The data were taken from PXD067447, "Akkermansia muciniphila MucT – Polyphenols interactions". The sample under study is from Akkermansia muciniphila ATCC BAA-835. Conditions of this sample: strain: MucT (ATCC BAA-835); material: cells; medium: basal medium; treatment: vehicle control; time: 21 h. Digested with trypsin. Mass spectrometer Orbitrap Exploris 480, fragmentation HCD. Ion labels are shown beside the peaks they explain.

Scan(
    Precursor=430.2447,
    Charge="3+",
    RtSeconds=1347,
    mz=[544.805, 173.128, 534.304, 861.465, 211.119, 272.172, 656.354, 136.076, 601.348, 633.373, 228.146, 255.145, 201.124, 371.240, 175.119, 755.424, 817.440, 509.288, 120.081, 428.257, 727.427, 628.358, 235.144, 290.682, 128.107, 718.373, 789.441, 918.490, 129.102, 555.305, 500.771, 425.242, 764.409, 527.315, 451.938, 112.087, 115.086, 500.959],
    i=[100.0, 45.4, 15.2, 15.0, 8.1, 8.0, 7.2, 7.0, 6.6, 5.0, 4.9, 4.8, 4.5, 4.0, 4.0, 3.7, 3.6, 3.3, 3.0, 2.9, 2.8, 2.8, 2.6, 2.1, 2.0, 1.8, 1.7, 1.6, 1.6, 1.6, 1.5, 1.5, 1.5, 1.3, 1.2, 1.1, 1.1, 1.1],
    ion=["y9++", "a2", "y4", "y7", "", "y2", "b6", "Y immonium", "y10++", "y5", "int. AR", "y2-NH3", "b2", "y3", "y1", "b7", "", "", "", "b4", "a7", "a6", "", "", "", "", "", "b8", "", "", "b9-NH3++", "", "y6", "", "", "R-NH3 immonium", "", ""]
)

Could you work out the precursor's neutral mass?
1287.712 Da, i.e. (m/z − 1.00728) × 3.

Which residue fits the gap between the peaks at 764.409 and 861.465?
The gap amounts to 97.056; the matching residue is proline (P) at residue mass 97.053.

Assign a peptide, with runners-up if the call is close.
SIARPMVYVPR
Match confidence: almost certain